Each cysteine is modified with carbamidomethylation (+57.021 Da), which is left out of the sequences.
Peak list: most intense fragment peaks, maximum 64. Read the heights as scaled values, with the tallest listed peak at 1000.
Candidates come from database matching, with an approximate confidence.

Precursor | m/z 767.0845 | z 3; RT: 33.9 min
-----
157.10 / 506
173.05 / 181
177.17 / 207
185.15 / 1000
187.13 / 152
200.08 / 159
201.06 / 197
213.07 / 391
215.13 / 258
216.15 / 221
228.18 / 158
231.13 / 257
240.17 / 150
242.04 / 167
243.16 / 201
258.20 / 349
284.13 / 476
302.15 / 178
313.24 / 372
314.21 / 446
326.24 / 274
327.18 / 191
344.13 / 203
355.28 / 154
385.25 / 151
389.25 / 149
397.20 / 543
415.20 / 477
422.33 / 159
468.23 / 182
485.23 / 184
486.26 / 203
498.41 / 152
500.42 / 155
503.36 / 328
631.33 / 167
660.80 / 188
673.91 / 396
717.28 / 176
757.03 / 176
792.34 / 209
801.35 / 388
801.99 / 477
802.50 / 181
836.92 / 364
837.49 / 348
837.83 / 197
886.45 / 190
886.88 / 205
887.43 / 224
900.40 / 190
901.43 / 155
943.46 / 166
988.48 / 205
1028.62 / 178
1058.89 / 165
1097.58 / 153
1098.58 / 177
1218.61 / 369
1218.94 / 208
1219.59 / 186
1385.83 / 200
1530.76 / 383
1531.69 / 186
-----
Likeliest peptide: LAETLVAAPSKTEEEVKNLEK, probability 0.99
Chemical formula: C100H171N25O36 | Mass error: -0.1 ppm | Explained intensity: 47% | Cleavages seen: 14 of 20 | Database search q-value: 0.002 | Species: Chlamydomonas reinhardtii | Residues the ladder does not order: L1-A2, T12-E13, E14-V16, L19-K21
Annotation:
157.10	a2
185.15	b2
258.20	y2-H2O
314.21	b3
385.25	b8²⁺
389.25	y3
397.20	b4-H2O
415.20	b4
468.23	b10-H2O²⁺
485.23	y4-H2O
486.26	y4-NH3
503.36	y4
631.33	y5
673.91	y11²⁺
717.28	y12²⁺
757.03	y13-H2O²⁺
801.35	y14²⁺
836.92	y15²⁺
886.88	y16²⁺
943.46	y17²⁺
988.48	y8
1218.61	y10
1530.76	y13
1531.69	y13 13C

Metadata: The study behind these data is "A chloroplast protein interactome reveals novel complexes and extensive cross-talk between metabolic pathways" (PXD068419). The biological material was derived from Chlamydomonas reinhardtii. Sample conditions: material: cells; genotype: expressing Venus-3xFLAG-tagged chloroplast protein; treatment: anti-FLAG affinity purification; medium: TP medium, air bubbling, 150 umol photons m-2 s-1 light; extract: FLAG pull-down eluate, in-gel tryptic digest. The peptides result from digestion with trypsin. The instrument used was Orbitrap Fusion Lumos. Low-resolution MS/MS; allow 0.5 m/z on fragment masses.